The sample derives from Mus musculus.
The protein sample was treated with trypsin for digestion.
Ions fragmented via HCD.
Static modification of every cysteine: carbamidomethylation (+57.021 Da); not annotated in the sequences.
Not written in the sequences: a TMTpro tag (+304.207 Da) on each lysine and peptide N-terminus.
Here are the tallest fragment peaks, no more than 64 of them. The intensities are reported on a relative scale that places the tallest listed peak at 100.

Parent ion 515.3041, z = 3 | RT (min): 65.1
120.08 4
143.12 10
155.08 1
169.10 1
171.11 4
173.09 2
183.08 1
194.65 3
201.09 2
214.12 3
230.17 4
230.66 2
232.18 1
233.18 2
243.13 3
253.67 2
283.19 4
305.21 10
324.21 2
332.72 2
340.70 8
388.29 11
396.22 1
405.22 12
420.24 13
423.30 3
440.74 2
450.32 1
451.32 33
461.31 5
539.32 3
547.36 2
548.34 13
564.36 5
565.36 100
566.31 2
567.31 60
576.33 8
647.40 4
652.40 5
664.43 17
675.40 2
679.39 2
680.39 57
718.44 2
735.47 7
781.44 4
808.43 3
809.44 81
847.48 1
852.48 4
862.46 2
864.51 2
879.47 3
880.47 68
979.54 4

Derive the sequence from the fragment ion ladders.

Neutral mass 1542.890 Da (precursor m/z 515.3041, 3+).

The y ladder begins at 19.018 (water plus a proton) and is read from the C-terminus:
y1 451.32: +432.30 = K(+304.21)
y2 565.36: +114.04 = N
y3 664.43: +99.07 = V
y4 735.47: +71.04 = A
y5 864.51: +129.04 = E
What is left from the last y ion to MH+: 679.39 = a gap, left open

b fragments, read from the N-terminus, starting with one proton (1.007):
b1 420.24: +419.23 = D with the terminal +304.21
b2 567.31: +147.07 = F
b3 680.39: +113.08 = L/I
b4 809.44: +129.05 = E
b5 880.47: +71.03 = A
b6 979.54: +99.07 = V
Final b -> MH+ less water: 546.35 = a gap (could be K(+304.21) + N, in either order)

The peptide assignment is DFLEAVNK, for which the calculated mass is 1542.890 Da. The masses do not tell L from I, so that choice is not read from the ladders.

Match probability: 99%
Ion assignments: F immonium at 120.08, int(AV-CO) at 143.12, int(AV) at 171.11, int(EA-CO) at 173.09, int(EA-H2O) at 183.08, int(EA) at 201.09, int(VN) at 214.12, int(LE) at 243.13, y2²⁺ at 283.19, cleaved tag at 305.21, y3-NH3²⁺ at 324.21, y3²⁺ at 332.72, b1 at 420.24, y1 at 451.32, a2 at 539.32, y2-H2O at 547.36, y2-NH3 at 548.34, y2 at 565.36, b2 at 567.31, y3-NH3 at 647.40, a3 at 652.40, y3 at 664.43, b3 at 680.39, y4-NH3 at 718.44, y4 at 735.47, a4 at 781.44, b4 at 809.44, y5-NH3 at 847.48, a5 at 852.48, b5-H2O at 862.46, y5 at 864.51, b5 at 880.47, b6 at 979.54